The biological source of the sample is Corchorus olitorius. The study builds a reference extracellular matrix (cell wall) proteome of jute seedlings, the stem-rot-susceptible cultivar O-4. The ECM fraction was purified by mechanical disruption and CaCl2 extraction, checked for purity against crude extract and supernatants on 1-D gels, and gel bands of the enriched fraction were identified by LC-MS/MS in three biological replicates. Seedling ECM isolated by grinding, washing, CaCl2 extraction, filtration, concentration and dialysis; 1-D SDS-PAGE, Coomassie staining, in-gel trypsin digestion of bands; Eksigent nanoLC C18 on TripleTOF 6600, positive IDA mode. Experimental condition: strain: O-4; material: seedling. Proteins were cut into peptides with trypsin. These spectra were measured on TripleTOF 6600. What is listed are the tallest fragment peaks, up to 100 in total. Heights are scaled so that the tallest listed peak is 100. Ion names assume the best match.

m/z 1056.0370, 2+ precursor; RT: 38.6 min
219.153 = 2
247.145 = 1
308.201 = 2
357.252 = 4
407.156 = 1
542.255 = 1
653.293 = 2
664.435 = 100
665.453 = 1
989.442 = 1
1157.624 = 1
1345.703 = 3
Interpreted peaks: 357.252 = y3, 664.435 = y6, 1157.624 = y11, 1345.703 = y13, 247.145 = b2, 653.293 = b5, 219.153 = a2, 308.201 = internal PPI, 407.156 = internal YDQ
Interpretation: FVYDQISTGSFSDPPIPLK
ID confidence: good
Competing matches: nothing close
Chemical formula: C99H147N21O30 | Precursor error: -1.3 ppm | Matched intensity: 97% | Bonds covered: 6 of 18 | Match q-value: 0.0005 | Measured neutral mass: 2110.059 Da | Residues whose order the peaks leave open: F1-V2, Y3-Q5, S7-T8, G9-D13, P14-I16, P17-K19